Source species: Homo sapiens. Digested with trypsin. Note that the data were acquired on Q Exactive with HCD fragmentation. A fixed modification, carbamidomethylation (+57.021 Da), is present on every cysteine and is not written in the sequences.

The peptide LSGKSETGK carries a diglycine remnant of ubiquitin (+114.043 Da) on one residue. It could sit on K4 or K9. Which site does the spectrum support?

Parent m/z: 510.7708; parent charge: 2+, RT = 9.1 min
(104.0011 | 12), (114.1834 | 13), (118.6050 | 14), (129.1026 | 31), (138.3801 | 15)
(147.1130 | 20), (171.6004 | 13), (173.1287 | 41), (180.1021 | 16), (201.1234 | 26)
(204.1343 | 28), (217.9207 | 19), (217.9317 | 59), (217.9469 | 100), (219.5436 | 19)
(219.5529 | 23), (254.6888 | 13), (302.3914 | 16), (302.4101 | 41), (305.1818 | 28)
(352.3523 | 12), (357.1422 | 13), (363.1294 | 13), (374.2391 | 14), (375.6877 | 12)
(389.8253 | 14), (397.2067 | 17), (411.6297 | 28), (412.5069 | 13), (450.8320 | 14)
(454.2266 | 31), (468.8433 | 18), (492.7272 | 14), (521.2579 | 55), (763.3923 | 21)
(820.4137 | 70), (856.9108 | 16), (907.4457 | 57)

Supporting ion data: y2 at 204.1343, y3 at 305.1818 and y5 at 521.2579. Fit: K4, not K9. K4 is the site: LSGK[GG]SETGK.

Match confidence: 99%
Assignments: y1 at 147.11, y2 at 204.13, y3 at 305.18, y5 at 521.26, y6 at 763.39, y7 at 820.41, y8 at 907.45, y8++ at 454.23, b2 at 201.12, y1-H2O at 129.10, a2 at 173.13